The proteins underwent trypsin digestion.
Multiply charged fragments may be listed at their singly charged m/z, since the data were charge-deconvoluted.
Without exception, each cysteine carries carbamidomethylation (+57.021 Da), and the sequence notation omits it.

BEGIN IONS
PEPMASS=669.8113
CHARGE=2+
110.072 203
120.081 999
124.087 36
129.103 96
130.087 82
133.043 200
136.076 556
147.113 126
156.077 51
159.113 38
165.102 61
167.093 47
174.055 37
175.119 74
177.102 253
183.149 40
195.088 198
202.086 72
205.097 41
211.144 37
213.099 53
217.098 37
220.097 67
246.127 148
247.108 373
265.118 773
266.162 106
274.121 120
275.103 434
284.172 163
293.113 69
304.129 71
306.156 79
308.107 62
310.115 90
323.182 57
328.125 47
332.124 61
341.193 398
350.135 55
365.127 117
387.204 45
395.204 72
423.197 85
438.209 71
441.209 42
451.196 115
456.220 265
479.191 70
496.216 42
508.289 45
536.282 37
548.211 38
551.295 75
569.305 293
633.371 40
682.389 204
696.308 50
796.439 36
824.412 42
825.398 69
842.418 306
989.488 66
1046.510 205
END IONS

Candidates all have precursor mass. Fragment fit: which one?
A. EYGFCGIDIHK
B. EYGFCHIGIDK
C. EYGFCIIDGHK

Choice C (EYGFCIIDGHK).

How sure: near certain
Matched peaks: 110.07 imm H, 120.08 imm F, 129.10 y1-H2O, 130.09 y1-NH3, 133.04 imm C(cam), 136.08 imm Y, 147.11 y1, 167.09 internal-GH-CO, 177.10 internal-GF-CO, 195.09 internal-GH, 205.10 internal-GF, 246.13 internal-CI-CO, 265.12 a2, 266.16 y2-H2O, 274.12 internal-CI, 275.10 b2-H2O, 284.17 y2, 293.11 b2, 308.11 internal-FC, 310.12 internal-DGH, 323.18 y3-H2O, 332.12 b3-H2O, 341.19 y3, 350.14 b3, 365.13 internal-GFC, 387.20 internal-CII, 423.20 internal-IDGH, 438.21 y4-H2O, 456.22 y4, 479.19 b4-H2O, 551.30 y5-H2O, 569.31 y5, 682.39 y6, 824.41 y7-H2O, 825.40 y7-NH3, 842.42 y7, 989.49 y8, 1046.51 y9